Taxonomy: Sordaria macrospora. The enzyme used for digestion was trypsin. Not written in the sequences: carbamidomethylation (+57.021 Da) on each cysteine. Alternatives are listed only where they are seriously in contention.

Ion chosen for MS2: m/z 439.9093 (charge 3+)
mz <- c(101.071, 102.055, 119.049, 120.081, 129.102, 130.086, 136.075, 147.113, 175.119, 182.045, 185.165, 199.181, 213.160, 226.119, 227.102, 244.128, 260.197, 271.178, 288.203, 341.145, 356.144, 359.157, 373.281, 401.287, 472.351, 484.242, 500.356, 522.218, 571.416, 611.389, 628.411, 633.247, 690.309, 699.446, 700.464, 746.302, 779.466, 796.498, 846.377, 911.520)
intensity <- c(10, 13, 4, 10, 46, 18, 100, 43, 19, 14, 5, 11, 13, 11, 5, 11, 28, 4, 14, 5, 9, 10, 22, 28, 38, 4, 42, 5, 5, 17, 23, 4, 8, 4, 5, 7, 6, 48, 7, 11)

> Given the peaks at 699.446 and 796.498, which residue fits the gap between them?
Peak-to-peak difference 97.052; matches proline (P), residue mass 97.053.

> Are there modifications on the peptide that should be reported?
Reportable modification: yes; deamidation on N2.

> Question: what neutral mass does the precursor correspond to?
1316.706 Da, the result of (m/z minus 1.00728) times 3.

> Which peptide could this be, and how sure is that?
YN[+0.9840]KDPAQVLLR [probable, 95%]

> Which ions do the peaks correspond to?
y1 = 175.119; y2 = 288.203; y3 = 401.287; y4 = 500.356; y5 = 628.411; y6 = 699.446; y7 = 796.498; y8 = 911.520; b4 = 522.218; b6 = 690.309; y2-17 = 271.178; y5-17 = 611.389; y7-17 = 779.466; internal VL-28 = 185.165; internal VL = 213.160; internal N[+0.9840]K = 244.128; internal N[+0.9840]KD = 359.157; immonium Q = 101.071; immonium Y = 136.075

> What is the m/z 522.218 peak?
m/z 522.218 = b4; the first 4 residues (YNKD), charge 1+.

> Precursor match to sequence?
Calculation gives m/z 439.9102, hence an error of -2.1 ppm.

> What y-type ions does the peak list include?
y1, y2, y3, y4, y5, y6, y7 and y8.

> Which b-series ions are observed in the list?
b4 and b6.